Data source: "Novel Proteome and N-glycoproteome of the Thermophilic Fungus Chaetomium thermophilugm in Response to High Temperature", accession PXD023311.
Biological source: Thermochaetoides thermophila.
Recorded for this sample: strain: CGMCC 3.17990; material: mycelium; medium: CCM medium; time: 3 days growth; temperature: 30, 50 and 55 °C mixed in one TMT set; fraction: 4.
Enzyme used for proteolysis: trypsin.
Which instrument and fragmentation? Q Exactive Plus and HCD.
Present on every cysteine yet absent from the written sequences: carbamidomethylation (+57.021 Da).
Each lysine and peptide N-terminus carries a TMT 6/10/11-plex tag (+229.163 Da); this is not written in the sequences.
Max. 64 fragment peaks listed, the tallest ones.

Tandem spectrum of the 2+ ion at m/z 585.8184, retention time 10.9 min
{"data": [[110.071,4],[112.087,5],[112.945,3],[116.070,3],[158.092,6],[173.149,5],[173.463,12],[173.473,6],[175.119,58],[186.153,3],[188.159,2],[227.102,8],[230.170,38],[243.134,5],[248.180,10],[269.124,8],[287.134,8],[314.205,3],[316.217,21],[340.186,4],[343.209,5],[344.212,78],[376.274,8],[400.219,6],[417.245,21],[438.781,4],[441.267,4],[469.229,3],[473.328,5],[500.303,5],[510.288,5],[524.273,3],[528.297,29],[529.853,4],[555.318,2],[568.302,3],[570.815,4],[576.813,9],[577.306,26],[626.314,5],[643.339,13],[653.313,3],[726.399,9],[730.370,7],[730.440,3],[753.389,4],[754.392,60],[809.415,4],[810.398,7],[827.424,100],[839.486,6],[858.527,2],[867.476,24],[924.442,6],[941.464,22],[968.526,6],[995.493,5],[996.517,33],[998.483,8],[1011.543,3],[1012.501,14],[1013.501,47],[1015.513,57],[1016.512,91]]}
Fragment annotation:
175.119: y1
417.245: y3
643.339: y5
730.370: y6
827.424: y7
344.212: b1
441.267: b2
528.297: b3
754.392: b5
867.476: b6
996.517: b7
158.092: y1-NH3
287.134: y2-NH3
400.219: y3-NH3
626.314: y5-NH3
809.415: y7-H2O
810.398: y7-NH3
510.288: b3-H2O
316.217: a1
500.303: a3
726.399: a5
839.486: a6
968.526: a7
576.813: p-H2O++
577.306: p-NH3++
227.102: int. PE
243.134: int. EL
340.186: int. PEL
469.229: int. PELE
524.273: int. PSPEL
653.313: int. PSPELE
112.087: immonium R-NH3
230.170: cleaved tag
Candidate: NPSPELER (prob. 99%)
Modified residues: only the fixed ones | Calculated monoisotopic mass: 1169.6243 Da | Matched intensity: 63% | Bonds covered: 6 of 7 | Protein: Putative splicing factor (CTHT_0056140, G0SC69) | Residues: 169-176 | Organism: Chaetomium thermophilum | Neutral mass: 1169.622 Da | Order taken from the database: P4-E5